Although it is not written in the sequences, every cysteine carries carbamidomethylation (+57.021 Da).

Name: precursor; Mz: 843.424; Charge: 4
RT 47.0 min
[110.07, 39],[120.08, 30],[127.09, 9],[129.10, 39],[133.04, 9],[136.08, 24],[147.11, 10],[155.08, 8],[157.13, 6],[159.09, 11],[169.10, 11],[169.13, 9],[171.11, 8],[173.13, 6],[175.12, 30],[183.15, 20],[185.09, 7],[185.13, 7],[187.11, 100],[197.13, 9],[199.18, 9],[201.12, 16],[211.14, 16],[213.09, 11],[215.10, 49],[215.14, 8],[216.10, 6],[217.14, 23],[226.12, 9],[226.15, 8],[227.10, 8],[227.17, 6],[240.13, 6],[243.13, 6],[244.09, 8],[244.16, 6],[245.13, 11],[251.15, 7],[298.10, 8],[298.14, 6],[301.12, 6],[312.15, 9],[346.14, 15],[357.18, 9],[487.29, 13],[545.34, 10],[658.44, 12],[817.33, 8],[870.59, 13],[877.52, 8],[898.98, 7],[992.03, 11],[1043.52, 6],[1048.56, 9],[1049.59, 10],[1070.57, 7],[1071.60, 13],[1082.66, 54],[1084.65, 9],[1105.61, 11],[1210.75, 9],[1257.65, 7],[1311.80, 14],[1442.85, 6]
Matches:
1. DVMLENYCHLISVGCHMTKPDVILKLER [0.90]
Modified residues: only the fixed ones
Chemical formula: C146H240N40O43S4
Bonds covered: 12 of 27
Stretches of unproven order: D1-V2, L4-L10, S12-V13, G14-H16, P20-I23, K25-E27
Peak identities:
imm(H) 110.07
imm(C(cam)) 133.04
imm(Y) 136.08
int IS-28 173.13
y1 175.12
int PD-28 185.09
a2 187.11
int LI-28 199.18
int IS 201.12
int PD 213.09
b2 215.10
int LE-28 215.14
int ML-28 217.14
int KP 226.15
int LI 227.17
int LE 243.13
int EN 244.09
int ML 245.13
int HL 251.15
int CH 298.10
int PDV 312.15
b3 346.14
int LEN 357.18
y4 545.34
y5 658.44
y15^2+ 898.98
y17^2+ 992.03
y18^2+ 1048.56
y9 1082.66
y10 1210.75
y11 1311.80
y12 1442.85

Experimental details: Experimental condition: run type: standard. Fragmentation | HCD. The peptides are synthetic standards.